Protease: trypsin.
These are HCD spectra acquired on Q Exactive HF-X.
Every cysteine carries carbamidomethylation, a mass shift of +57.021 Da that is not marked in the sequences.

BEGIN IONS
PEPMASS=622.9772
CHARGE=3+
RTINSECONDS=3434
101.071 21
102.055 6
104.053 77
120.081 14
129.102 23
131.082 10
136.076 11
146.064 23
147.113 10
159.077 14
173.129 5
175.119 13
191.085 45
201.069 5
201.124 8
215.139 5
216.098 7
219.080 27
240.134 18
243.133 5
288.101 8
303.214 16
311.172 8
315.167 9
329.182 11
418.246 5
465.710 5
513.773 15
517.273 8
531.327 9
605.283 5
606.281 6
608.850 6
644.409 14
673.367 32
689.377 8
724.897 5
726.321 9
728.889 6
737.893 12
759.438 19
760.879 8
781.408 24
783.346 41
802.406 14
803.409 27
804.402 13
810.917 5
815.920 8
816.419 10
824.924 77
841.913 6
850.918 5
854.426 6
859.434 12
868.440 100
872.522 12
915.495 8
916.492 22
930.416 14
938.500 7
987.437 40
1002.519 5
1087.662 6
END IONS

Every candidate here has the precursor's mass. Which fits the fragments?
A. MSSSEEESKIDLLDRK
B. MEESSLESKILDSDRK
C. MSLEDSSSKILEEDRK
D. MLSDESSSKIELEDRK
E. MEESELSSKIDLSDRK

Candidate A: MSSSEEESKIDLLDRK. Matched fragment ions of the b and y series: 14 for A, 4 for B, 6 for C, 4 for D and 4 for E.

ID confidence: almost certain, 99%
Peaks accounted for:
* 868.44 = y15++
* 104.05 = imm(M)
* 824.92 = y14++
* 191.09 = a2
* 673.37 = y11++
* 219.08 = b2
* 781.41 = y13++
* 129.10 = y1-H2O
* 759.44 = y6
* 303.21 = y2
* 644.41 = y5
* 737.89 = y12++
* 872.52 = y7
* 859.43 = y15-H2O++
* 147.11 = y1
* 816.42 = y14-H2O++ 13C
* 531.33 = y4
* 815.92 = y14-H2O++
* 288.10 = b3-H2O
* 102.06 = imm(E)
* 608.85 = y10++
* 728.89 = y12-H2O++
* 418.25 = y3
* 201.07 = b2-H2O
Probable second peptide in the scan: LSQLEGVNVER, charge 2, m/z 622.34; its peaks: y1 175.12, b2 201.12, b3 329.18, y4 517.27, y7 802.41, y8 915.50